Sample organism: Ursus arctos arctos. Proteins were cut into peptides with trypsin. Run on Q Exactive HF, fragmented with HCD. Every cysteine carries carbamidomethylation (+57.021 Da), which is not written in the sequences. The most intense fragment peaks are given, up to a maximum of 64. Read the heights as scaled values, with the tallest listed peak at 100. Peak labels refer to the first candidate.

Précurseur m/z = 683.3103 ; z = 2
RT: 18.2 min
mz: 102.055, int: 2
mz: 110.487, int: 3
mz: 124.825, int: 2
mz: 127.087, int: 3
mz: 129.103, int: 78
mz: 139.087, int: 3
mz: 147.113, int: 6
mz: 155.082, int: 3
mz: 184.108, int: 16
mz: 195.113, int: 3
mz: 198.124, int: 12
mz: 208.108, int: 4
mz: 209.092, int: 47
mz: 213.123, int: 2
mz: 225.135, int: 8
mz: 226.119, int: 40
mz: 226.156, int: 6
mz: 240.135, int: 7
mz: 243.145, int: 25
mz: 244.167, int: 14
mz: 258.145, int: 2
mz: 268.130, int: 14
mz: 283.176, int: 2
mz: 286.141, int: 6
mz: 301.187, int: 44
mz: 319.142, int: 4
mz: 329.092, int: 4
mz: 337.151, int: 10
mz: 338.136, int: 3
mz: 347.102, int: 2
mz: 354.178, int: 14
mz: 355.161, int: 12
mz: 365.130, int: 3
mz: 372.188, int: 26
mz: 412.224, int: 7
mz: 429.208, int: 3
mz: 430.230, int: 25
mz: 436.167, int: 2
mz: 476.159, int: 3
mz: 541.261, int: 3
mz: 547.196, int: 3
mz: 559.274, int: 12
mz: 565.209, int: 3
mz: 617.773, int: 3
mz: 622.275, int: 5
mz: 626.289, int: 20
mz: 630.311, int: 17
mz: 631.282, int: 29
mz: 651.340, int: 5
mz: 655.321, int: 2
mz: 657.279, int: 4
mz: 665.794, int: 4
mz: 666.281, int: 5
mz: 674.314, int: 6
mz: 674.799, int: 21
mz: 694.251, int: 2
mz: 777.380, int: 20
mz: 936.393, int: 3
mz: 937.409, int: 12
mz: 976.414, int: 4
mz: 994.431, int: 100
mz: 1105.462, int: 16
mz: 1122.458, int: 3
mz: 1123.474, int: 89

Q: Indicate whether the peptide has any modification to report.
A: None to report.

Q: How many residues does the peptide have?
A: A total of 12 residues.

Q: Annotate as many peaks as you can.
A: y1 at 147.11, y2 at 244.17, y3 at 301.19, y4 at 430.23, y5 at 559.27, y6 at 630.31, y7 at 777.38, y8 at 937.41, y9 at 994.43, y10 at 1123.47, y11^2 at 626.29, b2 at 243.15, b3 at 372.19, b4 at 429.21, b8 at 936.39, b10 at 1122.46, y1-18 at 129.10, y2-18 at 226.16, y3-18 at 283.18, y4-18 at 412.22, y5-18 at 541.26, y9-18 at 976.41, y10-18 at 1105.46, y11-17^2 at 617.77, b2-18 at 225.14, b2-17 at 226.12, b3-18 at 354.18, b3-17 at 355.16, p-17^2 at 674.80, int GP-28 at 127.09, int GP at 155.08, int KE-18 at 240.14, int KE at 258.15, int EGC-18 at 329.09, int EGC at 347.10, int GCF at 365.13, int GCFA at 436.17, imm E at 102.06

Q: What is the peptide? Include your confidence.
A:
#1 NKEGCFAEEGPK, 0.99

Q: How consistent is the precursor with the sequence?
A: Calc. m/z 683.3088, error +2.2 ppm.